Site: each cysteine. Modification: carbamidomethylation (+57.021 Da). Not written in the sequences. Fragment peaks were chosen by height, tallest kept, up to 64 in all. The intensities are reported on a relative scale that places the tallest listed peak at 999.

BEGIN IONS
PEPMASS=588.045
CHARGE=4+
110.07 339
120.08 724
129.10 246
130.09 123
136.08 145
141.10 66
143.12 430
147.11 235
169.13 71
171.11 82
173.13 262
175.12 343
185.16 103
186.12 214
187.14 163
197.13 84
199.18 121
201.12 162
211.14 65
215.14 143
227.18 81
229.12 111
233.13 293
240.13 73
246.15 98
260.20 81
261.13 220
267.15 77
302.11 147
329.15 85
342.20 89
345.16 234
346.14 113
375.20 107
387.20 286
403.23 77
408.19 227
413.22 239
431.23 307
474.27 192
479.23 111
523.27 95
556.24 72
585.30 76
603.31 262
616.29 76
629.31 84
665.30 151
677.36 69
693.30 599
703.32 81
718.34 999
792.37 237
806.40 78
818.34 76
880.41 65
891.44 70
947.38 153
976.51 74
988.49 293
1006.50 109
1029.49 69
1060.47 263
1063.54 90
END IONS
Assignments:
| m/z | ion |
|---|---|
| 147.11 | y1 +K |
| 408.19 | y3 +CT |
| 479.23 | y4 +A |
| 616.29 | y5 +H |
| 703.32 | y6 +S |
| 818.34 | y7 +D |
| 947.38 | y8 +E |
| 1060.47 | y9 +I |
| 171.11 | b2 +GI |
| 129.10 | y1-H2O |
| 130.09 | y1-NH3 |
| 143.12 | a2 |
| 110.07 | Imm-H |
Suggested sequence: GIPPM(+15.99)DVHVITIIEDSHACTK, strong
Mods: oxidation on M5
Theoretical neutral mass: 2348.1505 Da
Matched intensity: 21%
Cleavages seen: 9 of 20
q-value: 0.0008
Neutral mass: 2348.151 Da

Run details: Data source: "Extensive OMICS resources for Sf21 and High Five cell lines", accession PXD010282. Species listed for the study: Spodoptera frugiperda and Trichoplusia ni. Experimental condition: strain: Sf21; material: cells; extract: tryptic peptides, high pH reversed-phase prefractionated; method: MaxQuant Andromeda peak list, HCD FTMS. The protein sample was treated with trypsin for digestion. Note that fragments of known charge are reported as if singly charged.